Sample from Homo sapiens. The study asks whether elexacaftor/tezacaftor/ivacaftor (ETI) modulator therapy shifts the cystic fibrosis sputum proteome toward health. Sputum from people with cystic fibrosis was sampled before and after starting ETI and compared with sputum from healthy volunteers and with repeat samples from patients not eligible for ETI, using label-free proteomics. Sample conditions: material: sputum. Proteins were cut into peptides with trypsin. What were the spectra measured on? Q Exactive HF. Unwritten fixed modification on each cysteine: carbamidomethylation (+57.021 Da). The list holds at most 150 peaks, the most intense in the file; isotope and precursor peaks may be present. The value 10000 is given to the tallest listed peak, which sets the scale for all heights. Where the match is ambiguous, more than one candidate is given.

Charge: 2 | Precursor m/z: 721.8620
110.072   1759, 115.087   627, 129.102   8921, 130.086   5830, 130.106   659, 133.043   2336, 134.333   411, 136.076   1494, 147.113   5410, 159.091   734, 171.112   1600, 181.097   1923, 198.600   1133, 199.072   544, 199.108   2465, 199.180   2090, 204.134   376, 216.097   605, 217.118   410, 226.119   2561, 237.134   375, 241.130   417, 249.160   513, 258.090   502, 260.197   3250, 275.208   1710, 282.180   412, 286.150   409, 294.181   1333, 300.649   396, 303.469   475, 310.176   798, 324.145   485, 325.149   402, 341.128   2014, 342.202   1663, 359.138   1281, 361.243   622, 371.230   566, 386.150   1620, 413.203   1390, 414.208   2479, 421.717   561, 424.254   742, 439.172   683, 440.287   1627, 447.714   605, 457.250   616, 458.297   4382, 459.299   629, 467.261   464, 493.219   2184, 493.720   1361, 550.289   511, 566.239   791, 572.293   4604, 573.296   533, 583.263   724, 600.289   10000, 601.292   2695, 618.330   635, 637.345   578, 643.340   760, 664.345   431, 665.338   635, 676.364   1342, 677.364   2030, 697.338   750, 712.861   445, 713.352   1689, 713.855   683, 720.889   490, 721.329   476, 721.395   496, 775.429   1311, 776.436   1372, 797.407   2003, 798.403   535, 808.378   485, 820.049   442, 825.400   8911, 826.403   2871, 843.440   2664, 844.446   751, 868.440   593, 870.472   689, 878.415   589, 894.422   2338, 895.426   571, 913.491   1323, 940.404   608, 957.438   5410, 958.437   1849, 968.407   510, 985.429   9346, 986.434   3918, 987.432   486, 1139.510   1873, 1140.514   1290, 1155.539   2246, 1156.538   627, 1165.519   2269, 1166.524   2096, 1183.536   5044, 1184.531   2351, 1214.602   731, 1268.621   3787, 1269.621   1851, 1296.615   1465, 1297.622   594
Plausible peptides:
  REQWPQCPTIK [almost certain]
Chemical formula: C63H99N19O18S | Error: -2.9 ppm | Matched intensity: 76% | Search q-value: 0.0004 | Source protein: Cathepsin B (CTSB, P07858) | Measured neutral mass: 1441.709 Da | Peptide ends: one end was not made by the enzyme
Fragment annotation: b4 600.289, b7 985.429, y1-H2O 129.102, b6 825.400, y1-NH3 130.086, y1 147.113, a7 957.438, b9 1183.536, a4 572.293, y4 458.297, b7 isotope 986.434, a10 1268.621, y2 260.197, b6 isotope 826.403, b4 isotope 601.292, y7 843.440, PQ internal 226.119, b3 414.208, PT internal 199.108, b9 isotope 1184.531, imm. C(cam) 133.043, b9-H2O 1165.519, a9 1155.539, b7++ 493.219, b9-H2O isotope 1166.524, CPT-H2O internal 341.128, a6 797.407, PT-H2O internal 181.097, a10 isotope 1269.621, a7 isotope 958.437, parent-NH3++ 713.352, y4-H2O 440.287, PQC internal 386.150, PT-CO internal 171.112, b10 1296.615, b6++ 413.203, b7++ isotope 493.720, CPT internal 359.138, y7 isotope 844.446, b5 697.338, imm. W 159.091, b4-NH3 583.263, parent-NH3++ isotope 713.855, y1-H2O isotope 130.106, y5 618.330, y4 isotope 459.299, a9 isotope 1156.538, y3 361.243, b10 isotope 1297.622, a6 isotope 798.403, a4 isotope 573.296, b7-NH3 968.407, CP internal 258.090, b7 2nd isotope 987.432, b6-NH3 808.378, parent-H2O++ 712.861, b2 286.150